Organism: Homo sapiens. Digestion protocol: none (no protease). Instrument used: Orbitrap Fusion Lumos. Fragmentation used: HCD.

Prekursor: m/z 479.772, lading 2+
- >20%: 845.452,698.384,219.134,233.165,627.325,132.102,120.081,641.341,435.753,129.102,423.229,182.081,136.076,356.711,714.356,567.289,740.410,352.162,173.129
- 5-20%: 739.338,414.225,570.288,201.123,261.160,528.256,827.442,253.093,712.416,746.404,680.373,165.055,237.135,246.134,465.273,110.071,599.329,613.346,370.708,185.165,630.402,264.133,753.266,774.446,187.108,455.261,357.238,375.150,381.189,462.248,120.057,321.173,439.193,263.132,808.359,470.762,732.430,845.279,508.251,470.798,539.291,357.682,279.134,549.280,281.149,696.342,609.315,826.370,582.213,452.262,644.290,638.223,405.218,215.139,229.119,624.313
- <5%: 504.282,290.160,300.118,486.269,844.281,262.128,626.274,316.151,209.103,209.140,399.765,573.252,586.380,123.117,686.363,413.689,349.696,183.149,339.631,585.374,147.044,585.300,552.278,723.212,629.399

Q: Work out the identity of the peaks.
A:
ion	m/z
y1	132.102
y2	219.134
y4	455.261
y5	570.288
y6	698.384
y6^2	349.696
y7	845.452
y7^2	423.229
b2	261.160
b4	504.282
b5	641.341
b5^2	321.173
b6	740.410
b6^2	370.708
b7	827.442
b7^2	414.225
y2-H2O	201.123
y5-H2O	552.278
y6-H2O	680.373
b4-H2O	486.269
b5-NH3	624.313
b7-H2O^2	405.218
a2	233.165
a5	613.346
a6	712.416
precursor-H2O^2	470.762
int(VS)	187.108
int(HV-CO)	209.140
int(HV)	237.135
int(DH)	253.093
int(DHV)	352.162
int(KDH)	381.189
int(DHVS)	439.193
int(FKDH)	528.256
imm(H)	110.071
imm(F)	120.081

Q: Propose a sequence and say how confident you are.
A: IFKDHVSL
Estimated confidence: 0.99

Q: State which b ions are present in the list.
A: b2, b4, b5, b6 and b7.

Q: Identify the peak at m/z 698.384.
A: The identity of the m/z 698.384 peak is y6: the last 6 residues (KDHVSL), charge 1+.

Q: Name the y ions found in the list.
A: y1, y2, y4, y5, y6 and y7.